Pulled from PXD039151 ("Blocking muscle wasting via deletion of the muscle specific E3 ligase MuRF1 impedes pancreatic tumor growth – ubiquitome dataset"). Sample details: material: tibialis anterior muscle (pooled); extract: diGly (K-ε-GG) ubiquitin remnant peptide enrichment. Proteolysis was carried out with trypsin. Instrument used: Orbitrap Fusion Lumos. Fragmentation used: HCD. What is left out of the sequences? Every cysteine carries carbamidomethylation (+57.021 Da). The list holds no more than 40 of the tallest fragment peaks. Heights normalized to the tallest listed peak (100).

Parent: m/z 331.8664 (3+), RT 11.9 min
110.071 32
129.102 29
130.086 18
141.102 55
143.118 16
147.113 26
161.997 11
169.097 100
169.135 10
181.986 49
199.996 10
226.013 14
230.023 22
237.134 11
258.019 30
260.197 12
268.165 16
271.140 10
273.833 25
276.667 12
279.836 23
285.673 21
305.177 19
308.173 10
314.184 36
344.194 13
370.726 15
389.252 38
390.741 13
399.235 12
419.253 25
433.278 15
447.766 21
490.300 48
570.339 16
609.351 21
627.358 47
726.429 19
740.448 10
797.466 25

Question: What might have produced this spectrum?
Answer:
1. VPAVHTK[+114.0429]K - 99%

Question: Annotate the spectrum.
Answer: imm H = 110.07, y1-H2O+ = 129.10, y1-NH3+ = 130.09, int(PA-CO) = 141.10, y1+ = 147.11, int(PA) = 169.10, a2+ = 169.14, int(VH) = 237.13, b3+ = 268.17, y4-H2O++ = 305.18, int(AVH) = 308.17, y4++ = 314.18, int(TK[+114.0429]) = 344.19, y2+ = 389.25, y6++ = 399.24, y7++ = 447.77, y3+ = 490.30, y4-H2O+ = 609.35, y4+ = 627.36, y5+ = 726.43, y6+ = 797.47

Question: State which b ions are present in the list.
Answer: b3.

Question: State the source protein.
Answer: Titin (Ttn, A2ASS6), residues 10118 to 10125.

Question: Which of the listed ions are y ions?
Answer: y1, y2, y3, y4, y5, y6 and y7.